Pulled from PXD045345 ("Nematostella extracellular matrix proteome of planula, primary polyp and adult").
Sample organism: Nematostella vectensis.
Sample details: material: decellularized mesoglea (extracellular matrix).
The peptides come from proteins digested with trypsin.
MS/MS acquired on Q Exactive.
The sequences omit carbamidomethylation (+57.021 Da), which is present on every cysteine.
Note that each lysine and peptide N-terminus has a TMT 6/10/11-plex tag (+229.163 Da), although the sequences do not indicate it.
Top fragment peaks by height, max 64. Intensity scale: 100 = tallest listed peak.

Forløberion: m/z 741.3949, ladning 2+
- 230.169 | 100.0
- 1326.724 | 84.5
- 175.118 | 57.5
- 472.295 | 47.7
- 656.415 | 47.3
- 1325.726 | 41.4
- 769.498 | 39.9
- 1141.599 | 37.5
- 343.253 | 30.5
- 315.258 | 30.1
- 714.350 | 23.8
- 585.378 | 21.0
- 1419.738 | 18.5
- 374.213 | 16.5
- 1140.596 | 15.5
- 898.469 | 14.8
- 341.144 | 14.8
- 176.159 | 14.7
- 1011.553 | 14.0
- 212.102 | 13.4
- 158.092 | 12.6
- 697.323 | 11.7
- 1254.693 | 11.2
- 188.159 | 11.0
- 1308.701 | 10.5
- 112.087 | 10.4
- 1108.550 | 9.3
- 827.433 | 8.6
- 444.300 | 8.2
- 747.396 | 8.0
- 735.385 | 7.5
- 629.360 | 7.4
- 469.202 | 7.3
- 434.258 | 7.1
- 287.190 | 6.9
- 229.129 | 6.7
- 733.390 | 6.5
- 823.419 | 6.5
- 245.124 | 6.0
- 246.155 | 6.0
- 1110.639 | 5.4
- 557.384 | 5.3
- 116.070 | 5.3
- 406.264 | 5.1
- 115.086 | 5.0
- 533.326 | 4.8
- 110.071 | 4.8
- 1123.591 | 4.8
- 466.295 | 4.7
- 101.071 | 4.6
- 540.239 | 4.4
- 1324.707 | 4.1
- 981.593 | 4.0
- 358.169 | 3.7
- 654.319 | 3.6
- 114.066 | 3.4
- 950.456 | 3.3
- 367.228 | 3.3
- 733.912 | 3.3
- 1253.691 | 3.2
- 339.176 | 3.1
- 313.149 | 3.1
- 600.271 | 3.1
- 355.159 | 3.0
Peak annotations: 175.118 y(1) +R, 747.396 y(7), 287.190 b(1) +G, 434.258 b(2) +F, 533.326 b(3) +V, 735.385 b(5) +SD, 158.092 y(1)-NH3, 245.124 y(2)-NH3, 406.264 a(2), 112.087 imm(R-NH3), 230.169 tag ion
Proposed sequence: GFVSDSLGDLSR
Probability: 0.90
Modifications: only the fixed ones | Elemental formula: C61[13C]4H105N16[15N]O22 | Monoisotopic mass: 1480.7725 Da | Precursor error: +1.9 ppm | Intensity explained: 24% | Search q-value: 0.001 | From protein: Fibronectin type-III domain-containing protein (NEMVEDRAFT_v1g242265, A7S1W3) | Location: 1151-1162 | Species: Nematostella vectensis | Precursor neutral mass: 1480.775 Da